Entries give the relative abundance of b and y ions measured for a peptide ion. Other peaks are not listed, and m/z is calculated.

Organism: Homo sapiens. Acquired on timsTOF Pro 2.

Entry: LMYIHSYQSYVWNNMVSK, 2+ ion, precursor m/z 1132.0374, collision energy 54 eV
408.195 / 96 b3
521.279 / 32 b4
658.338 / 31 b5
745.370 / 75 b6
878.419 / 49 y7
977.487 / 100 y8
1036.492 / 58 b8
1123.524 / 74 b9
1140.551 / 44 y9
1227.583 / 49 y10

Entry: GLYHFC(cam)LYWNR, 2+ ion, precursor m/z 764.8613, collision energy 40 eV
471.235 / 91 b4
475.241 / 76 y3
618.303 / 61 b5
638.305 / 100 y4
751.389 / 43 y5
778.334 / 86 b6
891.418 / 48 b7
911.419 / 78 y6
1058.488 / 90 y7
1195.547 / 22 y8

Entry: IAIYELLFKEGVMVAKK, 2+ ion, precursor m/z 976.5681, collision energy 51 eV
298.213 / 41 b3
461.276 / 83 b4
590.318 / 68 b5
675.422 / 100 y6
703.403 / 62 b6
816.487 / 27 b7
989.581 / 12 y9
1136.650 / 36 y10
1249.734 / 43 y11
1362.818 / 19 y12
1491.860 / 13 y13